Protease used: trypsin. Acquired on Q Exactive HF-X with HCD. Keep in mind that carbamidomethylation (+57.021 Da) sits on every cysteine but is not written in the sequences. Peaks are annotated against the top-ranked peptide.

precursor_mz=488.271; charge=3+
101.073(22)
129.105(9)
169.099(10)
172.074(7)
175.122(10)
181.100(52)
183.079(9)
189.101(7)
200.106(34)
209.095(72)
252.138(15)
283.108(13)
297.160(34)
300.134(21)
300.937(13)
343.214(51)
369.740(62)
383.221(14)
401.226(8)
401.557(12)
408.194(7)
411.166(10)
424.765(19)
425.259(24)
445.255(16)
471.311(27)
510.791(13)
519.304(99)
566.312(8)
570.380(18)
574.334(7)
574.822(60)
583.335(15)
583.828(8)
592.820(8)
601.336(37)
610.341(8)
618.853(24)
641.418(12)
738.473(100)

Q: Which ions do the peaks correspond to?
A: y1 (175.122), y3 (343.214), y4 (471.311), y5 (570.380), y6 (641.418), y7 (738.473), y7++ (369.740), y10++ (519.304), y11++ (583.335), y12++ (618.853), y13+++ (445.255), y8-NH3++ (425.259), y10-NH3++ (510.791), y11-NH3++ (574.822), y12-NH3++ (610.341), b2-H2O (209.095), b4-H2O (408.194), internal-PA (169.099), internal-GN (172.074), internal-AQ (200.106), internal-PAQ (297.160), internal-QGN (300.134), imm. Q (101.073)

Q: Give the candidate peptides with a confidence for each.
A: EPAQGNQPAVKPAR
How sure: 99%